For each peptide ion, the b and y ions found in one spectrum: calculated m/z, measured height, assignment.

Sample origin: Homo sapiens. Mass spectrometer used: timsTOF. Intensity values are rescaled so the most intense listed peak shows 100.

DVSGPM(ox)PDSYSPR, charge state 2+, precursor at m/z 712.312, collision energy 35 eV
272.1717 58 y2
302.1347 68 b3
522.2671 47 y4
603.2443 46 b6
609.2991 55 y5
700.2971 44 b7
724.3260 61 y6
821.3788 80 y7
968.4142 38 y8
1065.4193 68 b10
1065.4669 76 y9
1122.4884 26 y10
1152.4514 44 b11
1209.5205 100 y11

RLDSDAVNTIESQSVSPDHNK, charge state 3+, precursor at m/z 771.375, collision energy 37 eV
329.6614 64 b6++
385.2194 17 b3
398.2146 57 y3
398.7010 75 y7++
436.2170 45 b8++
442.2170 46 y8++
486.7409 42 b9++
543.2829 51 b10++
587.2784 44 b5
607.8042 65 b11++
610.2944 54 y5
651.3203 54 b12++
658.3155 29 b6
697.3264 26 y6
721.3495 40 y13++
757.3839 27 b7
758.8655 58 b14++
796.3948 31 y7
808.3997 64 b15++
871.4268 100 b8
883.4268 25 y8
972.4745 28 b9
1011.4854 23 y9
1026.4851 21 b19++
1085.5586 47 b10
1098.5175 25 y10
1214.6012 90 b11
1227.5601 35 y11

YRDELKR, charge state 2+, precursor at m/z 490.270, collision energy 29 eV
320.1717 74 b2
416.2980 100 y3
435.1987 74 b3
545.3406 96 y4
564.2413 30 b4
660.3675 93 y5
677.3253 71 b5
805.4203 42 b6

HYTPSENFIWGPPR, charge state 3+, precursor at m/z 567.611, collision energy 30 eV
272.1717 18 y2
301.1295 35 b2
369.2245 41 y3
402.1772 23 b3
415.1774 25 b7++
426.2459 56 y4
586.2620 47 b5
612.3253 100 y5
638.2933 25 b10++
666.8040 9 b11++
715.3046 21 b6
715.3304 15 b12++
725.4093 48 y6
829.3475 66 b7
872.4777 41 y7
976.4159 37 b8
986.5207 13 y8
1089.5000 16 b9

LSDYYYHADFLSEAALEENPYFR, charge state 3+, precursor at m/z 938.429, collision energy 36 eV
479.2137 30 b4
534.2615 37 y8++
569.7800 53 y9++
582.3035 20 y4
696.3464 22 y5
738.3275 48 b12++
802.8488 24 b13++
825.3890 40 y6
838.3674 100 b14++
873.8859 51 b15++
930.4280 41 b16++
954.4316 35 y7
994.9493 43 b17++
1059.4706 22 b18++
1067.5156 26 y8
1116.4921 28 b19++
1128.4633 21 b9
1138.5527 10 y9
1168.0370 19 y19++
1209.5898 20 y10
1275.5317 10 b10
1388.6157 22 b11
1538.7485 29 y13
1604.6903 12 b13

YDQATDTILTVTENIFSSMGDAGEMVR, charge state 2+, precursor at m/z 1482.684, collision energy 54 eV
405.2278 51 y3
407.1561 53 b3
478.1932 28 b4
534.2704 53 y4
591.2919 100 y5
662.3290 60 y6
694.2679 15 b6
777.3560 36 y7
795.3156 18 b7
834.3774 42 y8
908.3996 25 b8
965.4179 13 y9
1021.4836 15 b9
1052.4500 37 y10
1122.5314 31 b10
1139.4819 41 y11
1221.5997 25 b11
1286.5504 40 y12
1322.6475 21 b12
1565.7329 17 b14
1642.7200 13 y15

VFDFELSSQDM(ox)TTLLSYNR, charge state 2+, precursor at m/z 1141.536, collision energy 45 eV
289.1619 66 y2
539.2573 22 y4
638.2820 17 b5
652.3413 100 y5
838.3981 17 b7
866.4730 27 y7
925.4302 37 b8
1229.5830 30 y10

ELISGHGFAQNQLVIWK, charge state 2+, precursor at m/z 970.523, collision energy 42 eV
446.2762 47 y3
545.3446 100 y4
637.3304 16 b6
694.3519 40 b7
900.5302 33 y7
1040.5160 15 b10
1303.7157 14 y11
1607.8540 15 b15

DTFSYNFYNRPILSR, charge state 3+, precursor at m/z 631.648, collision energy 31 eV
509.7932 57 y8++
583.3275 100 y9++
585.3719 45 y5
640.3489 83 y10++
721.8806 60 y11++
765.3966 50 y12++
838.9308 48 y13++

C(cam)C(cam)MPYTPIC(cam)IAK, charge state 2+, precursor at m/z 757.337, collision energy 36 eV
321.0686 100 b2
331.2340 76 y3
452.1091 95 b3
491.2646 20 y4
701.4015 47 y6
712.2252 25 b5
802.4492 25 y7
813.2728 33 b6
965.5125 46 y8
1023.4097 30 b8
1062.5652 95 y9
1193.6057 55 y10

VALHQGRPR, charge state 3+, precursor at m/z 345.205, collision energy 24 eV
243.1508 29 y4++
307.1801 36 y5++
375.7095 95 y6++
428.2728 25 y3
432.2516 76 y7++
467.7701 100 y8++
485.2943 70 y4
613.3528 45 y5
750.4118 19 y6
863.4958 20 y7

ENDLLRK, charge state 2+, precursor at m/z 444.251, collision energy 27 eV
244.0928 40 b2
303.2139 47 y2
416.2980 100 y3
529.3820 42 y4
585.2878 23 b5
644.4090 37 y5
741.3890 21 b6

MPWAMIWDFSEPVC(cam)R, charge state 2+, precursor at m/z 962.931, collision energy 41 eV
335.1496 42 y2
415.1798 74 b3
486.2169 100 b4
531.2708 75 y4
617.2574 44 b5
660.3134 75 y5
730.3415 71 b6
747.3454 82 y6
894.4138 61 y7
916.4208 60 b7
1009.4407 46 y8
1031.4478 55 b8
1195.5200 26 y9
1265.5482 53 b10
1308.6041 34 y10
1394.5908 25 b11
1439.6447 29 y11